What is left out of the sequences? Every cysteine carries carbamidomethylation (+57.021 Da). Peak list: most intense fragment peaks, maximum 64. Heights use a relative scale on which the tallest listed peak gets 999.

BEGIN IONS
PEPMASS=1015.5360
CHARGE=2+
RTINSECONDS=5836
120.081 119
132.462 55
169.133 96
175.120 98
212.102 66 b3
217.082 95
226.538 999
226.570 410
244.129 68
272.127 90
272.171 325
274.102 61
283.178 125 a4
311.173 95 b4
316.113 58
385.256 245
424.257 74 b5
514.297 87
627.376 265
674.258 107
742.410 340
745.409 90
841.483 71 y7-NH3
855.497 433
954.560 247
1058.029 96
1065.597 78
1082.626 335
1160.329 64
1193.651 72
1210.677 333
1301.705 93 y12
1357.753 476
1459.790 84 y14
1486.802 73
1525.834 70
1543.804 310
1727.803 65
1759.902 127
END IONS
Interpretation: GGPVLM[Oxidation]SAASGLDIALWDIK
Confidence in the match: strong, 90%
Could also be: nothing close
Mass error: +1.0 ppm
Share of listed intensity explained: 9%
Backbone bonds with an ion: 5 of 19
Residues the ladder does not order: G1-P3, S7-A8, A9-K20
Probably mixed in: DGVSEGEFQQVIDLELPR, charge 2, m/z 1016.01; its peaks: y1 175.120, b3 272.127, y2 272.171, y3 385.256, y4 514.297, y6 742.410, y7 855.497, y8 954.560, y9 1082.626, y10 1210.677, y11 1357.753, y12 1486.802, y15 1759.902

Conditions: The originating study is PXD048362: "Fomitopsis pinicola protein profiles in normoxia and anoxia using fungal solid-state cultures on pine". Taxonomy: Fomitopsis pinicola. Digestion was done with trypsin. Tandem mass spectra were obtained on Orbitrap Exploris 480.